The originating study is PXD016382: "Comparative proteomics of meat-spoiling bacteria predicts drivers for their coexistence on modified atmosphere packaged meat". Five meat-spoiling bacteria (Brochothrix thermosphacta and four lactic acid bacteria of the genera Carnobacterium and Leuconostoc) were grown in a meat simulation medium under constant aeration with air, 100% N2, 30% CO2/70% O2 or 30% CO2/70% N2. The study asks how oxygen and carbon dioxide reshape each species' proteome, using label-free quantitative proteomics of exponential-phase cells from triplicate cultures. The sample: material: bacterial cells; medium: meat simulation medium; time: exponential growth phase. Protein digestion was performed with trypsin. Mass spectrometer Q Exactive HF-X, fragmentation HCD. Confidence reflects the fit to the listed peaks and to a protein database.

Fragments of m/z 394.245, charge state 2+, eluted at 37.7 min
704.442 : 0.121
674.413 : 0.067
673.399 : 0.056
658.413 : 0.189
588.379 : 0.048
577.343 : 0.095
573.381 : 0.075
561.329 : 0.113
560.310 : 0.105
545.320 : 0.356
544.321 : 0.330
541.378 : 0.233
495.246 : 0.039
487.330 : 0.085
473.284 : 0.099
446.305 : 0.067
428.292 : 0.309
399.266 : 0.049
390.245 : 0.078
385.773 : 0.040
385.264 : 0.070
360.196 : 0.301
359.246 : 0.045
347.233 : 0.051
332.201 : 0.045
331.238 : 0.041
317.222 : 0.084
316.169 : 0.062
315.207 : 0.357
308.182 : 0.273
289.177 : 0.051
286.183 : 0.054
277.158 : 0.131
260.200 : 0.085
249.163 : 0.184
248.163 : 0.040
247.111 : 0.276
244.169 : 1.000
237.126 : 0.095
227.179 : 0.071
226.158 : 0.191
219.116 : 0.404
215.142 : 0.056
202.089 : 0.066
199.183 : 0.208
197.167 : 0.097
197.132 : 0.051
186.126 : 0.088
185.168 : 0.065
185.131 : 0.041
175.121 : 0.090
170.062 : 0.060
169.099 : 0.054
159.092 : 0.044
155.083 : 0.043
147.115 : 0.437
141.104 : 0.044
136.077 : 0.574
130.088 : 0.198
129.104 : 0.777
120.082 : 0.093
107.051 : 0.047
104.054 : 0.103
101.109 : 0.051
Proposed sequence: T[-18.0106]YIIAPK
Match confidence: probable, 90%
Mods: dehydration on T1; Formula: C39H62N8O9; Calculated mass: 786.4640 Da; Intensity explained: 67%; Observed mass: 786.475 Da; Residues the ladder does not order: none
Ions assigned: 101.11 [Imm-K], 129.10 [y1-H2O], 130.09 [y1-NH3], 136.08 [Imm-Y], 141.10 [int. AP-CO], 147.12 [y1], 169.10 [int. AP], 185.13 [int. IA], 199.18 [int. II-CO], 219.12 [a2], 226.16 [y2-H2O], 227.18 [int. II], 244.17 [y2], 247.11 [b2], 249.16 [int. YI-CO], 277.16 [int. YI], 315.21 [y3], 332.20 [a3], 360.20 [b3], 390.25 [int. YII], 428.29 [y4], 473.28 [b4], 541.38 [y5], 544.32 [b5], 704.44 [y6]